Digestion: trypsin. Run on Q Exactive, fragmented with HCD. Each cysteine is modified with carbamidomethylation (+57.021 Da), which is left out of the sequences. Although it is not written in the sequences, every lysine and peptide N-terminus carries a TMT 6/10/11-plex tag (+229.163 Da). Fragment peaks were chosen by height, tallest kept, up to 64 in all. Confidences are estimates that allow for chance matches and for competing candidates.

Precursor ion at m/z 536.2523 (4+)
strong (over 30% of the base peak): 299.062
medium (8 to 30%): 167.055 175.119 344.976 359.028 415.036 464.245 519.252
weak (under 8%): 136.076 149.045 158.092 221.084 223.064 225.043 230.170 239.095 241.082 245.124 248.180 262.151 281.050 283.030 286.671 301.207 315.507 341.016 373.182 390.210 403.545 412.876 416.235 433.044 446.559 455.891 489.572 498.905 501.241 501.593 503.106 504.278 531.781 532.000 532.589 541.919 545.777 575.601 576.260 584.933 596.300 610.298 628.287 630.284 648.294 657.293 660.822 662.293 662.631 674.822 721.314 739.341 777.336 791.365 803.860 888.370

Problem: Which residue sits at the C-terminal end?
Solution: That is arginine (R).

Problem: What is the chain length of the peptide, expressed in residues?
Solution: Length: 15 residues.

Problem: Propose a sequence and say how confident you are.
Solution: ADRESRYEEEEEQSR (confidence 99%)

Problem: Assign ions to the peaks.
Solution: 464.245 b6-NH3++, 519.252 y4, 175.119 y1, 390.210 y3, 610.298 b8-NH3++, 648.294 y5, 674.822 b9-NH3++, 416.235 b2, 545.777 b7-NH3++, 412.876 b8+++, 739.341 b10-NH3++, 541.919 b11+++, 576.260 y13+++, 777.336 y6, 136.076 imm(Y), 158.092 y1-NH3, 230.170 tag ion, 315.507 b6+++, 373.182 y3-NH3, 498.905 b10+++, 803.860 b11-NH3++, 584.933 b12+++, 262.151 y2, 630.284 y5-H2O, 532.000 prec-NH3++++, 721.314 y11++, 501.241 y4-H2O, 245.124 y2-NH3, 455.891 b9+++, 888.370 y7-H2O, 286.671 b3++, 301.207 b1

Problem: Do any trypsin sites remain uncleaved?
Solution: No cut occurred after R3 and R6, so the count is 2.